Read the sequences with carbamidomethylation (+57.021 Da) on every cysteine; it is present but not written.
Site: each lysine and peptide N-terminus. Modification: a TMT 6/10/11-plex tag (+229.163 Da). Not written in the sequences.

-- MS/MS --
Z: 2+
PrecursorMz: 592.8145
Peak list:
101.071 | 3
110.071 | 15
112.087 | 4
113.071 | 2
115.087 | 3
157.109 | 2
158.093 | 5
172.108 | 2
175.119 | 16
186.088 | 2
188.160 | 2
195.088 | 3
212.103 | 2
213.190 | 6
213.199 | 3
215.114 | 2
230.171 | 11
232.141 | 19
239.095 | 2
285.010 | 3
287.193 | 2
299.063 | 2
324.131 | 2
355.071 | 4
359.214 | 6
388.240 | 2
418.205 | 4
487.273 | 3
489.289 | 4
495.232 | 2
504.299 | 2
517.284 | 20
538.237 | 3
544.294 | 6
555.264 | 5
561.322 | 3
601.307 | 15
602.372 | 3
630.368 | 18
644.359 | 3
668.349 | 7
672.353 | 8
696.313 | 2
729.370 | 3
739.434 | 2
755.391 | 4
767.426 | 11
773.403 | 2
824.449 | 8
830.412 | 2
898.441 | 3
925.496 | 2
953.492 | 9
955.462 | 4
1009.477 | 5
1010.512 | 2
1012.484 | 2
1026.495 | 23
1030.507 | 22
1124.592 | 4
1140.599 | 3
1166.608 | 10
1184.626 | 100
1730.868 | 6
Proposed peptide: GTEIHGQ(deam)GR, 99%
Modified residues: deamidation on Q7; Backbone bonds with an ion: 8 of 8; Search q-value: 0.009; Taxon: Homo sapiens; Neutral mass: 1183.614 Da
Assignments: [(110.071, "immonium H"), (112.087, "immonium R-NH3"), (157.109, "y1-H2O"), (158.093, "y1-NH3"), (175.119, "y1"), (215.114, "y2-NH3"), (230.171, "intact tag"), (232.141, "y2"), (287.193, "b1"), (324.131, "HGQ(deam) internal"), (388.240, "b2"), (418.205, "y4"), (489.289, "a3"), (517.284, "b3"), (538.237, "y5-NH3"), (555.264, "y5"), (602.372, "a4"), (630.368, "b4"), (668.349, "y6"), (739.434, "a5"), (767.426, "b5"), (824.449, "b6"), (898.441, "y8"), (925.496, "a7"), (953.492, "b7"), (1010.512, "b8"), (1184.626, "precursor")]

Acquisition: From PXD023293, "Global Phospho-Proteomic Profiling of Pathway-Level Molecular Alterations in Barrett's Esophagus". Material from Homo sapiens was analysed. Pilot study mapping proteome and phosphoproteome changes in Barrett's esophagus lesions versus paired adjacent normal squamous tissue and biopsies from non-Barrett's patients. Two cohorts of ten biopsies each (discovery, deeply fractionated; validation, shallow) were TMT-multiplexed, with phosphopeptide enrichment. The protease used was trypsin. Spectra were acquired on Q Exactive HF-X. The software merged each recognised isotope cluster into one peak at charge 1.